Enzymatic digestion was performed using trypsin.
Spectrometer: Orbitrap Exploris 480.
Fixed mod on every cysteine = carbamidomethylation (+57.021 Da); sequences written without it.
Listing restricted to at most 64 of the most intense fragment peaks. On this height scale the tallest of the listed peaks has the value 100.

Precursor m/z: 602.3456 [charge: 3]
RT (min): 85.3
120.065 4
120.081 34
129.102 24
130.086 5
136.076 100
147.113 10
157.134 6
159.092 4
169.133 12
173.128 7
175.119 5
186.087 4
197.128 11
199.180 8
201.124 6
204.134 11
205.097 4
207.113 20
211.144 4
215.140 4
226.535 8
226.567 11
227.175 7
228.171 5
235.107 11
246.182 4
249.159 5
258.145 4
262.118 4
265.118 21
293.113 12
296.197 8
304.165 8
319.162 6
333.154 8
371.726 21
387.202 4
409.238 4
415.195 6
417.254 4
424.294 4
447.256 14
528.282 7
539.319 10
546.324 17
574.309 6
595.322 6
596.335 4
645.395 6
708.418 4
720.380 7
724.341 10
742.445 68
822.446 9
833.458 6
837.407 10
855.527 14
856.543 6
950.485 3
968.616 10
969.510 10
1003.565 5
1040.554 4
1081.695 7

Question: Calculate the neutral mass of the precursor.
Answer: 1804.015 Da. Working: subtract the proton mass 1.00728 from the m/z, then multiply by 3.

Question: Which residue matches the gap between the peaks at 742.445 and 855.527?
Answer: The gap is 113.082, which matches leucine or isoleucine (L/I), residue mass 113.084.

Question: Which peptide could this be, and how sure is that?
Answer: YEQGFVLLLPVVKDGK
Reliability: confident, 99%

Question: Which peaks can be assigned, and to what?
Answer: 147.11: y1, 204.13: y2, 319.16: y3, 447.26: y4, 546.32: y5, 645.40: y6, 742.45: y7, 371.73: y7²⁺, 855.53: y8, 968.62: y9, 1081.70: y10, 293.11: b2, 837.41: b7, 129.10: y1-H2O, 130.09: y1-NH3, 265.12: a2, 596.34: precursor-H2O³⁺, 169.13: internal PV-CO, 186.09: internal QG, 197.13: internal PV, 199.18: internal LL-CO, 205.10: internal GF, 211.14: internal LP, 227.18: internal LL, 228.17: internal VK, 296.20: internal PVV, 304.17: internal GFV, 333.15: internal QGF, 424.29: internal PVVK, 539.32: internal PVVKD, 120.08: immonium F, 136.08: immonium Y

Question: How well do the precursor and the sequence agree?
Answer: By calculation the m/z is 602.3451, which means an error of +0.8 ppm.

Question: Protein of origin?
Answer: Uridine kinase (Ferpe_0373, H9UAH0), residues 203 to 218.